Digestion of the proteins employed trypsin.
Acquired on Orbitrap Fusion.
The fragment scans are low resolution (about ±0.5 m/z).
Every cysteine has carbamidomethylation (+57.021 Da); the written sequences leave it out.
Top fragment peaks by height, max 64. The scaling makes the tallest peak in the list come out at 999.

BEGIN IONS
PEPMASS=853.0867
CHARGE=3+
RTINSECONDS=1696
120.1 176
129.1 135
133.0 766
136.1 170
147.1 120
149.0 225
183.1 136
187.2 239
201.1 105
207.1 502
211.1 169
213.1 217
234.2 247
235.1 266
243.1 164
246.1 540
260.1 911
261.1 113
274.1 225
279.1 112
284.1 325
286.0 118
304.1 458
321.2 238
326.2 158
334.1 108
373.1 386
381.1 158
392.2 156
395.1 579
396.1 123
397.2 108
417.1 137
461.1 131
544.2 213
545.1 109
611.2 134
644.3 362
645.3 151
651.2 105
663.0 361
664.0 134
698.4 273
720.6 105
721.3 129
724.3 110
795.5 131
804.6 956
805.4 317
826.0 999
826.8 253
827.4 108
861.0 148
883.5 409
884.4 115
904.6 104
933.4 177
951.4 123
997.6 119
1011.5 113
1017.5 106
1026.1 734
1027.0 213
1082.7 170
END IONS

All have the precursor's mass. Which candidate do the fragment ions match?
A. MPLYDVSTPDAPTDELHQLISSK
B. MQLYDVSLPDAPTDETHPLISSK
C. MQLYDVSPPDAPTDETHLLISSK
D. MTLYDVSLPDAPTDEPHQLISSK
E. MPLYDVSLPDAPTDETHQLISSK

Best fit: B

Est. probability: 99%
Ion assignments: 129.1 -> y1-H2O, 136.1 -> immonium Y, 147.1 -> y1, 234.2 -> y2, 243.1 -> b2-NH3, 260.1 -> b2, 304.1 -> y3-NH3, 321.2 -> y3, 373.1 -> b3, 644.3 -> y6, 645.3 -> y6 isotope, 651.2 -> b5, 663.0 -> y12++, 698.4 -> y13++, 804.6 -> y15++, 861.0 -> y16++, 904.6 -> y17++, 933.4 -> b8-NH3, 1011.5 -> y9